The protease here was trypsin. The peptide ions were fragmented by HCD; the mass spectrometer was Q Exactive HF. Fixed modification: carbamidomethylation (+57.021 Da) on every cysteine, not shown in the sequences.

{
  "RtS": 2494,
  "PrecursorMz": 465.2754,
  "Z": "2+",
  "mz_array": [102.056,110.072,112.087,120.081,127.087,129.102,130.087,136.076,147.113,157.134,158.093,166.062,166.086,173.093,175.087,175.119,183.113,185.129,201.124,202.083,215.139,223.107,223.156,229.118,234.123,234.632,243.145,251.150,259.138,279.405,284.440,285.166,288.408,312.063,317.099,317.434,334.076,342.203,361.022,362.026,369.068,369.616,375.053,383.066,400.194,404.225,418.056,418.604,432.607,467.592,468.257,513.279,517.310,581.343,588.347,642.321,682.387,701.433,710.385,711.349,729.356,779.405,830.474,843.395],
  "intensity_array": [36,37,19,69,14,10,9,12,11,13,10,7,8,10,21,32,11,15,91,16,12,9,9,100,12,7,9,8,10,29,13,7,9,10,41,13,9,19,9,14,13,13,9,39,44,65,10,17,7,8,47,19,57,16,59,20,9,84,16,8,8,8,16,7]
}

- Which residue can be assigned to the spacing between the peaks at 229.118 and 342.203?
  Measured gap 113.085 versus residue mass 113.084: a match to leucine or isoleucine (L/I).

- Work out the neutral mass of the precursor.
  Result 928.536 Da; calc: (m/z − 1.00728) × 2.

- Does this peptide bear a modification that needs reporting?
  None to report.

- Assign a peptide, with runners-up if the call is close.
  VELAIGATR
Confidence: 0.99

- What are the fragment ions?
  {"175.119": "y_1", "404.225": "y_4", "517.310": "y_5", "588.347": "y_6", "701.433": "y_7", "830.474": "y_8", "229.118": "b_2", "342.203": "b_3", "158.093": "y_1-NH3", "259.138": "y_2-NH3", "201.124": "a_2", "102.056": "immonium E", "112.087": "immonium R-NH3"}

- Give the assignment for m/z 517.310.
  At m/z 517.310: y_5, corresponding to the last 5 residues (IGATR), charge 1+.